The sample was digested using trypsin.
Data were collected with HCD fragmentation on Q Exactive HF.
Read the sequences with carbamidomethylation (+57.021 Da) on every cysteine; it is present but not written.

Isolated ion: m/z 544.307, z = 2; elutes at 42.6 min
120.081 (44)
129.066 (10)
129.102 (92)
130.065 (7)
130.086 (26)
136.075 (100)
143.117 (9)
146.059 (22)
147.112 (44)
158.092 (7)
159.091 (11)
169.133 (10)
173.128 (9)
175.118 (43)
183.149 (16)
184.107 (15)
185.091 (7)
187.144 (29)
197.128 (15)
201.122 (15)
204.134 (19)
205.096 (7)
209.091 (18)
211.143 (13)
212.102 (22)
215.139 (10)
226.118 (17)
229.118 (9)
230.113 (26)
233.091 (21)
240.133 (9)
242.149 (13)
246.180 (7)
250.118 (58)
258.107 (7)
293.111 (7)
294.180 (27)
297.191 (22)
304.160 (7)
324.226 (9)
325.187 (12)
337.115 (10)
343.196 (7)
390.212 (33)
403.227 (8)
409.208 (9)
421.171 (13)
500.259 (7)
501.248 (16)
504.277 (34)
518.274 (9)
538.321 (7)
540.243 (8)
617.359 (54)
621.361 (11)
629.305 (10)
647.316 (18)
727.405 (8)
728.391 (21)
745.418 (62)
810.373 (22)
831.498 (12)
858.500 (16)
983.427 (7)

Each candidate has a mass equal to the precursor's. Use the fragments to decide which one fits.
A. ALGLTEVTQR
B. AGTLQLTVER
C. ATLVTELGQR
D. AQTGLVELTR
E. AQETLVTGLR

B.

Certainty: confident
Fragment annotation:
| m/z | ion |
|---|---|
| 175.118 | y1 |
| 304.160 | y2 |
| 403.227 | y3 |
| 504.277 | y4 |
| 617.359 | y5 |
| 745.418 | y6 |
| 858.500 | y7 |
| 129.066 | b2 |
| 230.113 | b3 |
| 343.196 | b4 |
| 158.092 | y1-NH3 |
| 727.405 | y6-H2O |
| 728.391 | y6-NH3 |
| 212.102 | b3-H2O |
| 325.187 | b4-H2O |
Probable co-eluting peptide: NYYEQWGK (2+, m/z 544.24): y1 147.112, y2 204.134, y3 390.212, y4 518.274, y5 647.316, y6 810.373